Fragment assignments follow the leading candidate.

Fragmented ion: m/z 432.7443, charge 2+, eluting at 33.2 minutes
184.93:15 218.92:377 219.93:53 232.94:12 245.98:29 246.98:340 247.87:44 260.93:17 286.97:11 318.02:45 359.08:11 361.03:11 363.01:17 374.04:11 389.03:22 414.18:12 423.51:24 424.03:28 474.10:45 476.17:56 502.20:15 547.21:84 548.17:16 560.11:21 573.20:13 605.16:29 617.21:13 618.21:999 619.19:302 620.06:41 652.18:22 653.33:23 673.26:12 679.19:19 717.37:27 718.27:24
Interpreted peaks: y4 476.17; y5 +A 547.21; y6 +A 618.21; y7 +V 717.37; b2 +FV 246.98; b3 +A 318.02; b4 +A 389.03; b5 +L 502.20; b7 +TD 718.27; a2 218.92; a5 474.10; y5 13C 548.17; y6 13C 619.19
Top candidate: FVAALTDK
Chance of being right: 99%
Elemental formula: C40H65N9O12 | Precursor mass error: -1.4 ppm | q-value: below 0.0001 | Precursor neutral mass: 863.474 Da

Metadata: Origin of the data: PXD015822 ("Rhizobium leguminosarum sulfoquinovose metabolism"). This sample is of Rhizobium cf. leguminosarum origin. The sample: material: whole cell lysate; treatment: sulfoquinovose. The protease used was trypsin. Acquired on LTQ Orbitrap Elite with CID. The fragment scans are low resolution (about ±0.5 m/z).